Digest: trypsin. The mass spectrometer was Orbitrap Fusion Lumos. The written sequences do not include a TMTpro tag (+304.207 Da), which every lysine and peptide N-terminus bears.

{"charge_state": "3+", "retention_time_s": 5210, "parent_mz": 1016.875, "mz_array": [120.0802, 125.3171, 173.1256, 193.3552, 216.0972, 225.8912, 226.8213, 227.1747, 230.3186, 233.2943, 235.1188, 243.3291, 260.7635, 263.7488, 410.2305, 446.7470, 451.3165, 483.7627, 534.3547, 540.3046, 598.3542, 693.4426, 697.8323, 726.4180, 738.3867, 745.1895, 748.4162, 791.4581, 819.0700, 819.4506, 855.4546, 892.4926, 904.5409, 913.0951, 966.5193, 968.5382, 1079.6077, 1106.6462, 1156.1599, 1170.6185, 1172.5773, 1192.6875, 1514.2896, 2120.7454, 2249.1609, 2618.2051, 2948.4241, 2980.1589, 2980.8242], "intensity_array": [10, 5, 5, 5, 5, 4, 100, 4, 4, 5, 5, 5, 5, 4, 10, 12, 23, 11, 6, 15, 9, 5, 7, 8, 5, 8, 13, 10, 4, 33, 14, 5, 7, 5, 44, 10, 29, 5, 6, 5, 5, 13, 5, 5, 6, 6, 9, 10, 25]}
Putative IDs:
  TLNDAFIILDESQNTTIEQM[Oxidation]K | confident, 99%
Mods: oxidation on M20 | Chemical formula: C120[13C]14H220N28[15N]4O45S | Monoisotopic mass: 3047.5982 Da | Intensity explained: 41% | Cleavages seen: 10 of 20
Ion assignments: b6 966.52; b5 819.45; b7 1079.61; y1 451.32; y4 855.45; b8 1192.69; b4 748.42; a5 791.46; F immonium 120.08; y5 968.54; y2 598.35; y3 726.42; y5-CH4SO 904.54; y2-CH4SO 534.35